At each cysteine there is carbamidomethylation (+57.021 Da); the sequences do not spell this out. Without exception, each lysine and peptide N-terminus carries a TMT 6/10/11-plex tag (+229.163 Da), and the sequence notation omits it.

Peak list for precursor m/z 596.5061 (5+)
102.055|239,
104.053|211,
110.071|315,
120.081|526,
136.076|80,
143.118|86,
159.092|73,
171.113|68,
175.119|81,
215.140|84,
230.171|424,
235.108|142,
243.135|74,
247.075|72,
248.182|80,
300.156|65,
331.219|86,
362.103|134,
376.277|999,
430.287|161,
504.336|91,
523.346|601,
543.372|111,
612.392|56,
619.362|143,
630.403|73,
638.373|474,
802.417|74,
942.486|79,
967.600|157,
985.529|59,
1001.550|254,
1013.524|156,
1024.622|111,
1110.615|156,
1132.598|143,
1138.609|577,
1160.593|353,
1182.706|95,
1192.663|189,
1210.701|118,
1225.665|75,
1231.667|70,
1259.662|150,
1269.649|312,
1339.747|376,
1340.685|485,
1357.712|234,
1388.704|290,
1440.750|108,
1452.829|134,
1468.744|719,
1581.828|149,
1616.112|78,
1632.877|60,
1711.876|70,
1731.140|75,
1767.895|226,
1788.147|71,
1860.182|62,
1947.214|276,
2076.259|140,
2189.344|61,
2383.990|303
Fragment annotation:
- 102.055: imm E
- 104.053: imm M
- 110.071: imm H
- 120.081: imm F
- 143.118: int. GL-CO
- 171.113: int. GL
- 215.140: int. IE-CO
- 230.171: cleaved tag
- 243.135: int. IE
- 247.075: int. MD
- 300.156: int. IEG
- 331.219: b1
- 362.103: int. MDD
- 376.277: y1
- 430.287: b2
- 523.346: y2
- 543.372: b3
- 612.392: b4-H2O
- 630.403: b4
- 638.373: y3
- 1001.550: b8
- 1110.615: a9
- 1138.609: b9
- 1269.649: b10
- 1340.685: b11
- 1440.750: a12
- 1468.744: b12
- 1581.828: b13
- 1767.895: b15
Best candidate: TVLSANADHMAQIEGLMDDVDFK
ID confidence: confident
Modified residues: only the fixed ones
Monoisotopic mass: 2977.4931 Da
Share of listed intensity explained: 62%
Backbone bonds with an ion: 14 of 22
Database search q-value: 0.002
Protein match: Hypoxia up-regulated protein 1 (HYOU1, Q9Y4L1)
Position in protein: 318-340
Species: Homo sapiens
Residues the ladder does not order: A5-D8, E14-G15, L16-V20

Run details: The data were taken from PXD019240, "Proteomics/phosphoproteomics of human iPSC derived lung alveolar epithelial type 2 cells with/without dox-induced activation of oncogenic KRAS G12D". Sampled organism(s): Homo sapiens. Sample conditions: strain: iPSC line with NKX2-1 GFP and SFTPC tdTomato reporters; material: iPSC-derived alveolar epithelial type 2 cells; genotype: doxycycline-inducible KRAS G12D in AAVS1; extract: whole proteome; tmt mix: doxycycline vs vehicle. The proteins were cleaved with trypsin. The instrument in this experiment was Q Exactive HF-X. Charge deconvolution was applied to those fragments whose charge was readable.